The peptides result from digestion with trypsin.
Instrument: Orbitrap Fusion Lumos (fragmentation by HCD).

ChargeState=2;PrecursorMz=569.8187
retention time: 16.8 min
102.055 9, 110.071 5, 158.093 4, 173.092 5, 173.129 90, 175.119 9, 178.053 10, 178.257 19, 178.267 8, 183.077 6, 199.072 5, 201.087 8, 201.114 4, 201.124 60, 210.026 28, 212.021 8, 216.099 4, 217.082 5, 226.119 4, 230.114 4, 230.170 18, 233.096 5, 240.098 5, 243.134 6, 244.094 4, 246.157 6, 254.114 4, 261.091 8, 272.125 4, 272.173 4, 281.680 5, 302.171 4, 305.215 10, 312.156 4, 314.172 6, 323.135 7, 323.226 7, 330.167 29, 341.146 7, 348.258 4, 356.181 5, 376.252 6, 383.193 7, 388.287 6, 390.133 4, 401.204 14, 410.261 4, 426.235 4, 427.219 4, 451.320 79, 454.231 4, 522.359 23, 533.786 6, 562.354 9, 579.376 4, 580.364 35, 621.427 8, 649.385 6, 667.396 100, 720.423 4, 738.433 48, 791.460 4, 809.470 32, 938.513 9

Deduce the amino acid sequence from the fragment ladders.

The neutral mass is 1137.623 Da for the 2+ precursor at m/z 569.8187.

y series (read from the C-terminus; start 19.018, water plus a proton):
y1 451.320: +432.302 = K(+304.21)
y2 580.364: +129.044 = E
y3 667.396: +87.032 = S
y4 738.433: +71.037 = A
y5 809.470: +71.037 = A
y6 938.513: +129.043 = E
Gap between the last y ion and the whole peptide (MH+): 200.12 = tentatively L/I + S, or T + V, order unknown

Starting from a proton (1.007), the b series reads from the N-terminus:
b2 201.124: +200.117 = tentatively L/I + S, or T + V, order unknown
b3 330.167: +129.043 = E
b4 401.204: +71.037 = A

Putting the steps together: (200.117 Da)EAASEK(+304.21). This is not a full sequence.

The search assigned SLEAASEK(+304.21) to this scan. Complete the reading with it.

200.117: SL, 200.116 by calculation
Its calculated mass is 1137.620 Da, and the precursor gives 1137.623.

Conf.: 99%
Assignments: 667.396 -> y3, 173.129 -> a2, 451.320 -> y1, 201.124 -> b2, 738.433 -> y4, 580.364 -> y2, 809.470 -> y5, 330.167 -> b3, 401.204 -> b4, 305.215 -> cleaved tag, 938.513 -> y6, 102.055 -> E immonium, 562.354 -> y2-H2O, 201.087 -> internal EA, 383.193 -> b4-H2O, 243.134 -> internal LE, 314.172 -> internal LEA, 649.385 -> y3-H2O, 183.077 -> internal EA-H2O, 217.082 -> internal SE, 173.092 -> internal EA-CO, 199.072 -> internal SE-H2O, 791.460 -> y5-H2O, 454.231 -> b5-H2O, 312.156 -> b3-H2O, 720.423 -> y4-H2O, 272.125 -> internal EAA, 254.114 -> internal EAA-H2O, 230.114 -> internal AAS, 302.171 -> a3